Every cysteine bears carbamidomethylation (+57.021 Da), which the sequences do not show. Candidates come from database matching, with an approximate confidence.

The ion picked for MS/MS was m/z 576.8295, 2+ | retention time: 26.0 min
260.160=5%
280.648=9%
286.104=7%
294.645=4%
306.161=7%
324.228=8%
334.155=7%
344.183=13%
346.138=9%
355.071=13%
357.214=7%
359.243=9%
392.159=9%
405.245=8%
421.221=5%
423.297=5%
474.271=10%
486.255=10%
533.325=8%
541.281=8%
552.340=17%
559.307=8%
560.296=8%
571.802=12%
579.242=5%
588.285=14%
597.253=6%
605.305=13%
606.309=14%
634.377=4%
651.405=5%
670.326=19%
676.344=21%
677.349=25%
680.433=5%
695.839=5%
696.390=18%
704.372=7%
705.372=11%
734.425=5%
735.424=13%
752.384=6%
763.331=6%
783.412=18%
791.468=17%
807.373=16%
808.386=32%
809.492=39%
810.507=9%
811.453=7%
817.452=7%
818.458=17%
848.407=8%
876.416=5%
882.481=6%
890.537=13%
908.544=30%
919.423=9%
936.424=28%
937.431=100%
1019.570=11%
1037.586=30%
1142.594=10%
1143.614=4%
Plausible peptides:
  EKVEPLLVEP	near certain
Modifications: none
Precursor mass error: +0.6 ppm
Explained intensity: 28%
Bond coverage: 6 of 9
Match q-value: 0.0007
From protein: Conserved domain protein (MXAN_3291, Q1D783)
Location: 221-230
Protein's organism: Myxococcus xanthus
Neutral mass: 1151.644 Da
Peaks accounted for: 324.228 = PLL internal, 344.183 = y3, 357.214 = b3, 405.245 = b7++, 423.297 = PLLV internal, 486.255 = b4, 552.340 = y5-H2O, 696.390 = b6, 791.468 = b7-H2O, 809.492 = b7, 890.537 = b8-H2O, 908.544 = b8, 1019.570 = b9-H2O, 1037.586 = b9

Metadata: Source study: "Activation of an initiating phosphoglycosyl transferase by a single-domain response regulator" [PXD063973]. In terms of species, the sample is from Myxococcus xanthus DK 1622. Experimental condition: strain: DK1622 background; material: cells. Proteins were cut into peptides with trypsin. Which instrument and fragmentation? Orbitrap Exploris 480 and HCD.